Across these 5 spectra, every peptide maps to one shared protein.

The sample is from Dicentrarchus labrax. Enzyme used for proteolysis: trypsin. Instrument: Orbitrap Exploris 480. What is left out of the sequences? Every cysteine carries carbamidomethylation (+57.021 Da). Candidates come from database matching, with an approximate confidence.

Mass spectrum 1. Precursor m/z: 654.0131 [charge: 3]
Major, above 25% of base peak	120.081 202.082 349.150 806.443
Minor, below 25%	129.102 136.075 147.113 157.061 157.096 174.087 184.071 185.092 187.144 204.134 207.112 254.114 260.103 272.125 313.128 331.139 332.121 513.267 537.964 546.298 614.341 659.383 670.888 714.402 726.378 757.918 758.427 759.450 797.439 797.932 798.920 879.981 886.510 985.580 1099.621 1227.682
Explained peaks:
| m/z | ion |
|---|---|
| 120.081 | F immonium |
| 129.102 | y1-H2O |
| 147.113 | y1 |
| 157.096 | int(PS-CO) |
| 174.087 | a2 |
| 184.071 | b2-H2O |
| 185.092 | int(PS) |
| 202.082 | b2 |
| 204.134 | y2 |
| 254.114 | int(PSS-H2O) |
| 272.125 | int(PSS) |
| 331.139 | b3-H2O |
| 332.121 | b3-NH3 |
| 349.150 | b3 |
| 513.267 | int(PSSLQ) |
| 537.964 | y15+++ |
| 546.298 | y5 |
| 614.341 | y11++ |
| 659.383 | y6 |
| 670.888 | y12++ |
| 714.402 | y13++ |
| 757.918 | y14++ |
| 797.439 | y15-H2O++ |
| 797.932 | y15-NH3++ |
| 806.443 | y15++ |
| 879.981 | y16++ |
| 886.510 | y8 |
| 985.580 | y9 |
| 1099.621 | y10 |
| 1227.682 | y11 |
Assignment: NSFPSSLQNVQVLRGEGK
Est. probability: 99%

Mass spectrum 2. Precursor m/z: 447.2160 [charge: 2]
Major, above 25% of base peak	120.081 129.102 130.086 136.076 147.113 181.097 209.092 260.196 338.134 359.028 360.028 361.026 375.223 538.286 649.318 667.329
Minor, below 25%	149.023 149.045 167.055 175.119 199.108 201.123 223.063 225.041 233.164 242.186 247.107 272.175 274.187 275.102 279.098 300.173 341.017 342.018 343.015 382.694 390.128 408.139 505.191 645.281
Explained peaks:
| m/z | ion |
|---|---|
| 129.102 | y1-H2O |
| 130.086 | y1-NH3 |
| 136.076 | Y immonium |
| 147.113 | y1 |
| 199.108 | a2 |
| 209.092 | b2-H2O |
| 242.186 | y2-H2O |
| 260.196 | y2 |
| 279.098 | int(YD) |
| 338.134 | b3-H2O |
| 375.223 | y3 |
| 382.694 | y6++ |
| 390.128 | int(EYD-H2O) |
| 408.139 | int(EYD) |
| 505.191 | int(PEYD) |
| 538.286 | y4 |
| 649.318 | y5-H2O |
| 667.329 | y5 |
Assignment: EPEYDLK
Est. probability: 99%

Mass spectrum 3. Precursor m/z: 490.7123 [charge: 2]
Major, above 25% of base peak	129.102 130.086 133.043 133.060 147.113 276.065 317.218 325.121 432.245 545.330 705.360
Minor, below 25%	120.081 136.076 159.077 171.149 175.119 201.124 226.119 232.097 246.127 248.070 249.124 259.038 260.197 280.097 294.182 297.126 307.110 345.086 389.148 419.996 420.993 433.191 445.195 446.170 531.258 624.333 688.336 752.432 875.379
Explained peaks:
| m/z | ion |
|---|---|
| 129.102 | y1-H2O |
| 130.086 | y1-NH3 |
| 133.043 | C(cam) immonium |
| 147.113 | y1 |
| 248.070 | a2 |
| 260.197 | y2 |
| 276.065 | b2 |
| 317.218 | y3 |
| 389.148 | int(CLD) |
| 432.245 | y4 |
| 446.170 | int(CLDG) |
| 545.330 | y5 |
| 688.336 | y6-NH3 |
| 705.360 | y6 |
Assignment: DCCLDGIK
Est. probability: 99%

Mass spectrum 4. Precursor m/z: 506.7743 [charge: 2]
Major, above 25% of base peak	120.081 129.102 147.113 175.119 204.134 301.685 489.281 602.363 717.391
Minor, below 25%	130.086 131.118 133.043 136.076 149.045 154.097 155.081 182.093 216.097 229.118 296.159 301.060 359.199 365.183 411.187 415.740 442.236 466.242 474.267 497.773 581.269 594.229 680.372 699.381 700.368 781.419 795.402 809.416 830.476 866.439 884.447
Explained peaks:
| m/z | ion |
|---|---|
| 129.102 | y1-H2O |
| 130.086 | y1-NH3 |
| 147.113 | y1 |
| 155.081 | a2 |
| 204.134 | y2 |
| 229.118 | int(LD) |
| 296.159 | b3 |
| 301.685 | y5++ |
| 359.199 | y6++ |
| 411.187 | b4 |
| 415.740 | y7++ |
| 489.281 | y4 |
| 497.773 | p-H2O++ |
| 602.363 | y5 |
| 680.372 | b6 |
| 699.381 | y6-H2O |
| 700.368 | y6-NH3 |
| 717.391 | y6 |
| 781.419 | a7 |
| 809.416 | b7 |
| 830.476 | y7 |
| 866.439 | b8 |
Assignment: (-17.03)-QALDLREGK
Est. probability: 99%

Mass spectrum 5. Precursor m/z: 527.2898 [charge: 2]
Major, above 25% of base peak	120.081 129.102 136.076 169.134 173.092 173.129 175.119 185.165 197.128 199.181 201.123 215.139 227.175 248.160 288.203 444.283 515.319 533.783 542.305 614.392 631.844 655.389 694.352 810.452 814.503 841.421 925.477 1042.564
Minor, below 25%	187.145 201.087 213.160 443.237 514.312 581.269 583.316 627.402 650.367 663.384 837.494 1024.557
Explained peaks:
| m/z | ion |
|---|---|
| 120.081 | F immonium |
| 175.119 | y1 |
| 288.203 | y2 |
| 663.384 | y5 |
| 810.452 | y6 |
| 925.477 | y7 |
Assignment: KDFFIDLR
Est. probability: 99%
Looks chimeric with: TRGQVLISLVAPVTK [z=3] - y2 248.160, b4 443.237, y4 444.283, y5 515.319, b5 542.305, y6 614.392, b6 655.389, y8 814.503

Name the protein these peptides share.
Complement C3 (LOC127354389, A0A8C4HN87).